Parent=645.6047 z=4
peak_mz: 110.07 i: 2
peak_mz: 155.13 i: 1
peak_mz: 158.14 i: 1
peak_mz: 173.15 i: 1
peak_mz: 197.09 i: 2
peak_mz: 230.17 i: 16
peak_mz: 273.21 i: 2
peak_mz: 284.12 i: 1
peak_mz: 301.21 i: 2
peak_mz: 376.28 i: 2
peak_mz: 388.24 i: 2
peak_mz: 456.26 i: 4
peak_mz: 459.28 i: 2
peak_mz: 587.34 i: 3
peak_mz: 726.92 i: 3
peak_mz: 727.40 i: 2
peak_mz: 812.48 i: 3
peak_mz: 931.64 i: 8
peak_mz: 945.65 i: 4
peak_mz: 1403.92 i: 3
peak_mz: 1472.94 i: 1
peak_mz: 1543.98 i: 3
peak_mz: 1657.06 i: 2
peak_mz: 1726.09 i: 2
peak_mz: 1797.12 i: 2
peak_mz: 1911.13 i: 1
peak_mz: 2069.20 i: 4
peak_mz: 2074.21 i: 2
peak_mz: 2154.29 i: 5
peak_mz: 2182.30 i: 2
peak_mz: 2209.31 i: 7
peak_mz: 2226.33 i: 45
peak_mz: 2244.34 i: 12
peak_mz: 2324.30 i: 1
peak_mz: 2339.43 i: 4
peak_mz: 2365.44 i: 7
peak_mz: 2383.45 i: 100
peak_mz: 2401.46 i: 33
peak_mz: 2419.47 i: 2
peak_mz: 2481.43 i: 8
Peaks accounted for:
mz,ion
376.28,y(1)
931.64,y(4)
1403.92,y(6)
301.21,b(1)
388.24,b(2)
459.28,b(3)
587.34,b(4)
1472.94,y(7)-H3PO4
1543.98,y(8)-H3PO4
812.48,y(8)-H2O++
1657.06,y(9)-H3PO4
727.40,b(6)-H3PO4
273.21,a(1)
230.17,whole tag
Candidates:
1) (+229.16)-ASAQAS(+79.97)LAS(+79.97)K(+229.16)DK(+229.16)TPK(+229.16): 90%
Mods: a TMT 6/10/11-plex tag on the N-terminus, phosphorylation on S6, phosphorylation on S9, a TMT 6/10/11-plex tag on K10, a TMT 6/10/11-plex tag on K12 and a TMT 6/10/11-plex tag on K15
Precursor error: -1.8 ppm
Share of listed intensity explained: 16%
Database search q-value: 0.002
Species: Homo sapiens
Order not fixed by the main ion series: A5-S9, K10-D11, K12-P14

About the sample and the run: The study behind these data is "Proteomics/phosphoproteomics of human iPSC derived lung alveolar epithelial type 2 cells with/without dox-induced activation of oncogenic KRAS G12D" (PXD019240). Biological source: Homo sapiens. Recorded for this sample: strain: iPSC line with NKX2-1 GFP and SFTPC tdTomato reporters; material: iPSC-derived alveolar epithelial type 2 cells; genotype: doxycycline-inducible KRAS G12D in AAVS1; extract: phosphopeptide enrichment; tmt mix: doxycycline vs vehicle. The peptides come from proteins digested with trypsin. Instrument: Q Exactive HF-X. Processing: isotope clusters collapsed and converted to charge 1; other peaks left as measured.